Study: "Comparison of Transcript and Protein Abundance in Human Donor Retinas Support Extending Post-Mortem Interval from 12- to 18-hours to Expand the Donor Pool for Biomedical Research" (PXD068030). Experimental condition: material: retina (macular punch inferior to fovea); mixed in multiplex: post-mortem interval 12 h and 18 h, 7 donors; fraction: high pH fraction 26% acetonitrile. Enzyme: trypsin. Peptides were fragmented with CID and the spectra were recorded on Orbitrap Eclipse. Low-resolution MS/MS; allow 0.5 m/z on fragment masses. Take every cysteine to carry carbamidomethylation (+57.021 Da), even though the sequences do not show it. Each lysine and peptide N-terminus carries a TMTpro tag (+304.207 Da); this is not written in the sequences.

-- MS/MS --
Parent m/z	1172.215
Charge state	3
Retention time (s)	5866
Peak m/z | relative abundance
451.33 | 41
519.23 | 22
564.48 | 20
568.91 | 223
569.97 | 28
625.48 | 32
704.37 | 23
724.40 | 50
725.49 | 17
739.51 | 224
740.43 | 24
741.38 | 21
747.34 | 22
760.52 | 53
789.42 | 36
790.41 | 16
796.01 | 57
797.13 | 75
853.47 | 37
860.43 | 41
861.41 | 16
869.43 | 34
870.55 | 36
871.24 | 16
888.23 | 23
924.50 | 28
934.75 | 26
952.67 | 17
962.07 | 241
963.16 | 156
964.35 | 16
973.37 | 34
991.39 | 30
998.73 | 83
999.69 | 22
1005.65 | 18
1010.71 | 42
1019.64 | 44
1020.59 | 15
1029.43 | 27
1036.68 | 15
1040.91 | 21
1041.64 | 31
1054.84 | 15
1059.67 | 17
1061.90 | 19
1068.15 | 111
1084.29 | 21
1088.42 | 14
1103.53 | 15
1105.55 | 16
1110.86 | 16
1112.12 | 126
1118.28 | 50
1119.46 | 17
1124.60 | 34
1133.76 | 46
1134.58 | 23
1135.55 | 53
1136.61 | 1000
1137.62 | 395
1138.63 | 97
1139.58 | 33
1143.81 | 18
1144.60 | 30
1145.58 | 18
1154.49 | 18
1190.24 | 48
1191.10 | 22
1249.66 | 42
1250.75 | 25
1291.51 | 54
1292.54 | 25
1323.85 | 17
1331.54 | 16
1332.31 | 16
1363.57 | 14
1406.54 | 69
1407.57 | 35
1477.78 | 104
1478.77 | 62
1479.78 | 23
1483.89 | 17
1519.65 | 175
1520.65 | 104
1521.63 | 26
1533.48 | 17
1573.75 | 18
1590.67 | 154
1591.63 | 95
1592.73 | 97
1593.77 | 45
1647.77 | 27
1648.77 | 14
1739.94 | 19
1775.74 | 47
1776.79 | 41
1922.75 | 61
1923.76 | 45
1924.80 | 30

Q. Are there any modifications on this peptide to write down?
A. No modifications to list.

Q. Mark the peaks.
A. 451.33 (y1 +K); 564.48 (y2 +L); 724.40 (y3 +C); 853.47 (y4 +E); 924.50 (y5 +A); 1136.61 (y7 +PD); 568.91 (y7(2+)); 1249.66 (y8 +I); 625.48 (y8(2+)); 1477.78 (y10 +PM); 739.51 (y10(2+)); 1592.73 (y11 +D); 870.55 (y12(2+) +F); 998.73 (y15(2+) +AGQ); 869.43 (b4); 1029.43 (b5 +C); 1144.60 (b6 +D); 1291.51 (b7 +F); 1406.54 (b8 +D); 1519.65 (b9 +I); 1590.67 (b10 +A); 1647.77 (b11 +G); 1775.74 (b12 +Q); 1922.75 (b13 +F); 962.07 (b13(2+)); 1019.64 (b14(2+) +D); 1068.15 (b15(2+) +P); 1190.24 (b17(2+) +MI); 1124.60 (b16-H2O(2+)); 725.49 (y3 M+1); 1137.62 (y7 M+1); 1145.58 (b6 M+1); 1250.75 (y8 M+1); 1292.54 (b7 M+1); 1407.57 (b8 M+1); 1478.77 (y10 M+1); 1520.65 (b9 M+1); 1591.63 (b10 M+1); 1593.77 (y11 M+1); 1648.77 (b11 M+1); 1776.79 (b12 M+1); 1923.76 (b13 M+1)

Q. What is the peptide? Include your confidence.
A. EFCQCDFDIAGQFDPMIPDAECLK
Estimated confidence: high, 99%

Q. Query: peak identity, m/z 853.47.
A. The identity of the m/z 853.47 peak is y4: the last 4 residues (ECLK), charge 1+.